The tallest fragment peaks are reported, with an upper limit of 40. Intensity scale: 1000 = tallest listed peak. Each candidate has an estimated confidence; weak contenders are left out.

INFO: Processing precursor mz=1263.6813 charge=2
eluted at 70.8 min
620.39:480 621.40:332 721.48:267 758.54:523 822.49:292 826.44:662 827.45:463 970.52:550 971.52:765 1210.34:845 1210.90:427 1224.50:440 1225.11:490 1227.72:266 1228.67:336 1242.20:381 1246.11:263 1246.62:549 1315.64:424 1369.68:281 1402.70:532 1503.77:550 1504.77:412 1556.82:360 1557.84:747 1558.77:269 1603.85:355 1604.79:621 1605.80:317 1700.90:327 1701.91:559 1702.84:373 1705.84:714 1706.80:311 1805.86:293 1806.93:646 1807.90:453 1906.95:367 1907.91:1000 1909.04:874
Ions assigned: y8+ = 826.44, y10+ = 970.52, y13+ = 1227.72, y17+ = 1603.85, y19+ = 1805.86, y20+ = 1906.95, b3+ = 620.39, b4+ = 721.48, b5+ = 822.49, b13+ = 1556.82, b15+ = 1700.90, b11-NH3+ = 1369.68
Best match: [+304.2071]-TTITTTTTSSSGLGSPTIVGSPR
Reliability: 0.90
Could also be: none found
Modified residues: a TMTpro tag on the N-terminus
Molecular formula: C100[13C]7H185N27[15N]2O40
Explained intensity: 24%
Bond coverage: 7 of 22
Protein match: Myeloid-associated differentiation marker (MYADM, G7NN51)
Position in protein: 8-30
Taxon: Macaca mulatta
Neutral mass: 2525.348 Da
Residues the ladder does not order: T1-I3, T7-S10, S11-L13, G14-S15, P16-R23

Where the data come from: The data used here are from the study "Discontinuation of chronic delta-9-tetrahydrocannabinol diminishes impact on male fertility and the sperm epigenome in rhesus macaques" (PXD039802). Taxon: Macaca mulatta. Enzyme: trypsin. What were the spectra measured on? Orbitrap Fusion. Expect fragment mass errors of up to 0.5 m/z.